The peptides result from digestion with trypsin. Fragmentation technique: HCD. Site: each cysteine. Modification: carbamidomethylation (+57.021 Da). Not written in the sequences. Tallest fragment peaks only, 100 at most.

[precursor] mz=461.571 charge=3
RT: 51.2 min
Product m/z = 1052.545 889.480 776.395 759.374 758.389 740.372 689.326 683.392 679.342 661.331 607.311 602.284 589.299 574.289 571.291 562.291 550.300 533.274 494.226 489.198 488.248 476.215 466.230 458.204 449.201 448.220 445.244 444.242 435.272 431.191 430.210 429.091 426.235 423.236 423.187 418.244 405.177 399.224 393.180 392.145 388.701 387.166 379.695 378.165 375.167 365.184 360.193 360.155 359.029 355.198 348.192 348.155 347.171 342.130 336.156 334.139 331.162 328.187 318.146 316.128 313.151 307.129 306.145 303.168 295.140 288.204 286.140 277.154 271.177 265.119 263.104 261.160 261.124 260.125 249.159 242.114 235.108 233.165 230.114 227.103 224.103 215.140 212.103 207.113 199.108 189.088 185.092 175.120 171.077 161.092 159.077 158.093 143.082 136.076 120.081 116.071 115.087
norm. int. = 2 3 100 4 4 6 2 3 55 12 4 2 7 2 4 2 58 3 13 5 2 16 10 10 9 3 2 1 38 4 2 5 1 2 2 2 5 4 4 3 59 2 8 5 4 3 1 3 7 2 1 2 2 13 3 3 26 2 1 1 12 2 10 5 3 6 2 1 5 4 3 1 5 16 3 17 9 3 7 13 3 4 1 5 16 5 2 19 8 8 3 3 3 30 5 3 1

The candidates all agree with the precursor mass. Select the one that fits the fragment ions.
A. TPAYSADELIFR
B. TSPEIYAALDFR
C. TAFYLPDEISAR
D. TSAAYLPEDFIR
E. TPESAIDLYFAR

The peptide is TSAAYLPEDFIR (D).

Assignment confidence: secure
Fragment assignments: 115.09 -> internal-AA-CO; 120.08 -> imm. F; 136.08 -> imm. Y; 143.08 -> internal-AA; 158.09 -> y1-NH3+; 159.08 -> internal-SA; 161.09 -> a2+; 171.08 -> b2-H2O+; 175.12 -> y1+; 189.09 -> b2+; 199.11 -> internal-PE-CO; 207.11 -> internal-AY-CO; 212.10 -> internal-SAA-H2O; 227.10 -> internal-PE; 230.11 -> internal-SAA; 233.17 -> internal-FI-CO; 235.11 -> internal-AY; 242.11 -> b3-H2O+; 249.16 -> internal-YL-CO; 260.13 -> b3+; 261.16 -> internal-FI; 263.10 -> internal-DF; 271.18 -> y2-NH3+; 277.15 -> internal-YL; 288.20 -> y2+; 303.17 -> a4+; 306.15 -> internal-AAY; 313.15 -> b4-H2O+; 331.16 -> b4+; 342.13 -> internal-PED; 348.19 -> internal-AYL; 379.70 -> y6-H2O++; 388.70 -> y6++; 392.15 -> internal-EDF; 393.18 -> internal-SAAY; 418.24 -> y3-NH3+; 435.27 -> y3+; 445.24 -> y7++; 466.23 -> a5+; 476.22 -> b5-H2O+; 489.20 -> internal-PEDF; 494.23 -> b5+; 533.27 -> y4-NH3+; 550.30 -> y4+; 562.29 -> y9++; 589.30 -> b6-H2O+; 602.28 -> internal-PEDFI; 607.31 -> b6+; 661.33 -> y5-H2O+; 679.34 -> y5+; 758.39 -> y6-H2O+; 759.37 -> y6-NH3+; 776.40 -> y6+; 889.48 -> y7+; 1052.55 -> y8+